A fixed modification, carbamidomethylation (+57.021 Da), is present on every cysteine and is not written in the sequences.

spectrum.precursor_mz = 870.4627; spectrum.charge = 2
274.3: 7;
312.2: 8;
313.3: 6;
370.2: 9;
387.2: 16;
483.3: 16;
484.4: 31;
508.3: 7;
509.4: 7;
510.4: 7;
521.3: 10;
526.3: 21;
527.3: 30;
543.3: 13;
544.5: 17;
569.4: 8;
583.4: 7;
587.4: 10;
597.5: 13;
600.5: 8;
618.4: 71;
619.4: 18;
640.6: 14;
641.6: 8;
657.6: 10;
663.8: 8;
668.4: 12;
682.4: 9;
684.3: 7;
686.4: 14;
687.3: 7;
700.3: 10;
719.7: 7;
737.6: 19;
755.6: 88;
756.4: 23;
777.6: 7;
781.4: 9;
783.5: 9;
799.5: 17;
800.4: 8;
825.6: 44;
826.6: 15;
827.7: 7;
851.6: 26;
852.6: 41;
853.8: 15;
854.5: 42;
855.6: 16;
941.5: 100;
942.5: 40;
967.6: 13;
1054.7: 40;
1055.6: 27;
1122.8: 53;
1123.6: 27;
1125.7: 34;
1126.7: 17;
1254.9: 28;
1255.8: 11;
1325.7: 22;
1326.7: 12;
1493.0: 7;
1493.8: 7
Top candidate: VSDIAEALSVHPSSVTK
Confidence in the match: near certain, 99%
Close rivals: none close
Formula: C75H126N20O27
Error: +0.4 ppm
Share of listed intensity explained: 63%
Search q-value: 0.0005
From protein: HTH-type transcriptional regulator MntR (mntR, A0A7V9Z3L5)
Taxon: Thermaerobacillus caldiproteolyticus
Neutral mass: 1738.911 Da
Order not shown by the fragments: V1-S2, D3-I4, S13-K17
What each peak is: 941.5 y9 | 755.6 y7 | 618.4 y6 | 1122.8 b11 | 854.5 y8 | 1054.7 y10 | 942.5 y9 13C | 1125.7 y11 | 1254.9 y12 | 1123.6 b11 13C | 1055.6 y10 13C | 756.4 y7 13C | 1325.7 y13 | 619.4 y6 13C | 1126.7 y11 13C | 799.5 b8 | 855.6 y8 13C | 387.2 a4 | 686.4 b7 | 967.6 b10-H2O | 668.4 b7-H2O | 1326.7 y13 13C | 1255.8 y12 13C | 521.3 y5 | 587.4 a6 | 781.4 b8-H2O | 800.4 b8 13C | 600.5 y6-H2O | 687.3 b7 13C | 777.6 y15(2+) | 274.3 a3

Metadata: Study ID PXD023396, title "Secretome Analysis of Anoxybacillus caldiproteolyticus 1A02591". The biological material was derived from Thermaerobacillus caldiproteolyticus. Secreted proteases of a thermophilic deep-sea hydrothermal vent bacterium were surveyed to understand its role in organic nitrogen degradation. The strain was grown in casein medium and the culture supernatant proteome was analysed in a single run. Sample details: strain: 1A02591; material: culture supernatant (secretome); medium: casein medium (0.3% casein, 0.2% yeast extract, artificial seawater, pH 7.5); time: 12 h growth at 55°C; extract: TCA/acetone precipitated proteins, trypsin digest; genome: JAEILW000000000. Proteins were digested with trypsin. Tandem mass spectra were obtained on LTQ Orbitrap Elite by means of CID fragmentation. Fragments were measured at unit resolution, so match them within 0.5 m/z.